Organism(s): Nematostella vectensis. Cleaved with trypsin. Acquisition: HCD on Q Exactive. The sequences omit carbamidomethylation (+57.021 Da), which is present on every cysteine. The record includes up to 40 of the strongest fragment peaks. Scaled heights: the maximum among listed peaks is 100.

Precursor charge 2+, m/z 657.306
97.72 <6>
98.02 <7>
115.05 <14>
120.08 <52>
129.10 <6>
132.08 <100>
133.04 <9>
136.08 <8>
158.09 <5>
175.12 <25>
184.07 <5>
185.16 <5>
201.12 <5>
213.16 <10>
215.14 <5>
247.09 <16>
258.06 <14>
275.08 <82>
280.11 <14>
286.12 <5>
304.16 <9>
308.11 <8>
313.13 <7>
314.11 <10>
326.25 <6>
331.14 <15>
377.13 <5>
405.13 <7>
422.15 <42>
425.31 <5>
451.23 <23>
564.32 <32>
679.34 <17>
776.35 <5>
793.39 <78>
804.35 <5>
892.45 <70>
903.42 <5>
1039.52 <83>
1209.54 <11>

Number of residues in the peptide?
A total of 10 residues.

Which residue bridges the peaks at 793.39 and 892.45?
Here the gap is 99.06, a match for valine (V) with its residue mass of 99.07.

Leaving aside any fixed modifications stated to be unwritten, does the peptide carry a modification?
Negative.

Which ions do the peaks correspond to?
{"Imm-F": 120.08, "Imm-C(cam)": 133.04, "y1-NH3": 158.09, "y1": 175.12, "a2": 247.09, "b2-NH3": 258.06, "b2": 275.08, "internal CF-CO": 280.11, "y2": 304.16, "internal CF": 308.11, "b3-NH3": 405.13, "b3": 422.15, "y3": 451.23, "y4": 564.32, "y5": 679.34, "y6-NH3": 776.35, "y6": 793.39, "y7": 892.45, "y8": 1039.52}

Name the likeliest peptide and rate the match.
{"NCFVNDIFER": "99%"}

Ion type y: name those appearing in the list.
y1, y2, y3, y4, y5, y6, y7 and y8.

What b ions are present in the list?
b2 and b3.